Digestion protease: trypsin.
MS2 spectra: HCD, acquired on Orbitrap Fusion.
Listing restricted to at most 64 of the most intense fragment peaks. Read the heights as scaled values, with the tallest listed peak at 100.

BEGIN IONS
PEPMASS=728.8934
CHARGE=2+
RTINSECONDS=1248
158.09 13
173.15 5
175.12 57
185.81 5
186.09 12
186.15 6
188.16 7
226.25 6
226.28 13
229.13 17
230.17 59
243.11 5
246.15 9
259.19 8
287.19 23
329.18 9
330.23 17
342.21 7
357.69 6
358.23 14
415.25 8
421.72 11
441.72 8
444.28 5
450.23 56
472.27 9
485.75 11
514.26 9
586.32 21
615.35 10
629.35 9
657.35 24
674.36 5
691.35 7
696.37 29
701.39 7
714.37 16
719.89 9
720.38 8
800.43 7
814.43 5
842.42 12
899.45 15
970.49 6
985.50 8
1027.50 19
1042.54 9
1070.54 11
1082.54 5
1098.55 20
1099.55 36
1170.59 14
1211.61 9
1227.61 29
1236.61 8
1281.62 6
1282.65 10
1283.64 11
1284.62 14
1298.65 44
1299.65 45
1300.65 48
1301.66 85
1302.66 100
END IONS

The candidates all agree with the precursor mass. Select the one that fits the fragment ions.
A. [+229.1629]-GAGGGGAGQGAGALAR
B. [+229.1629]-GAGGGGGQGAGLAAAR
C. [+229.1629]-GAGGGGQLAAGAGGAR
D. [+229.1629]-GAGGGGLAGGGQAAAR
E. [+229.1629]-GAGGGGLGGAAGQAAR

The peptide is [+229.1629]-GAGGGGAGQGAGALAR (A). How many b and y ions does each candidate match? 22 for A, 14 for B, 14 for C, 13 for D and 13 for E.

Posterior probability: 0.99
Assignments: cleaved tag (230.17) | y1+ (175.12) | y14+ (1099.55) | b8-H2O+ (696.37) | b7+ (657.35) | b1+ (287.19) | b6+ (586.32) | b13+ (1098.55) | b12+ (1027.50) | a2+ (330.23) | y2-NH3+ (229.13) | b8+ (714.37) | b10+ (899.45) | y15+ (1170.59) | b2+ (358.23) | y1-NH3+ (158.09) | int(GQ) (186.09) | b9+ (842.42) | a13+ (1070.54) | y7+ (615.35) | b15+ (1282.65) | a7+ (629.35) | b14+ (1211.61) | b4+ (472.27) | precursor-H2O++ (719.89) | y2+ (246.15) | y13+ (1042.54) | precursor-NH3++ (720.38) | b3+ (415.25) | y12+ (985.50) | a1+ (259.19) | y3-NH3+ (342.21) | y9+ (800.43) | b11+ (970.49) | a9+ (814.43) | y14-NH3+ (1082.54) | int(GQG) (243.11)